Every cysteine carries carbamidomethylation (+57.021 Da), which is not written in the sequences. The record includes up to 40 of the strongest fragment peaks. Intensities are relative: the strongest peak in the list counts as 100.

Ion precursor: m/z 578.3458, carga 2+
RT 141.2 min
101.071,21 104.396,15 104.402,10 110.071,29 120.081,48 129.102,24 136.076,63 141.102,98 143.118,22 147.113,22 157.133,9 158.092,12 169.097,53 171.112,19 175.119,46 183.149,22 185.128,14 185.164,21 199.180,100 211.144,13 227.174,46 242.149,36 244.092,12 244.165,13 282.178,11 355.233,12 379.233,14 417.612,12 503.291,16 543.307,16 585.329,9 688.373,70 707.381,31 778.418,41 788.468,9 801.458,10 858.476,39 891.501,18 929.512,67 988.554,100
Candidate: LLAGIGQSLAGR (high, 99%)
PTMs: none
Monoisotopic mass: 1154.6772 Da
Precursor error: -0.1 ppm
Protein match: ThiF family protein (L490_0032, A0ABR4R9R5)
Location: 210-221
Species: Bordetella bronchiseptica
Peaks accounted for:
- 199.180: a2
- 688.373: y7
- 929.512: y10
- 175.119: y1
- 227.174: b2
- 858.476: y9
- 242.149: internal-LAG
- 101.071: immonium Q
- 503.291: y5
- 158.092: y1-NH3
- 355.233: b4
- 801.458: y8
Likely also present: APPLAGFSAAVR (2+, m/z 578.83): b2 169.097, b4 379.233, y7 707.381, y8 778.418, y9 891.501, y10 988.554

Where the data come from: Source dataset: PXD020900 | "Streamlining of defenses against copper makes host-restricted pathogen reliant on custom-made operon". Sample origin: Bordetella bronchiseptica. Recorded for this sample: material: cells; medium: Stainer-Scholte medium. Proteins were subjected to digestion with trypsin. Instrument = Q Exactive.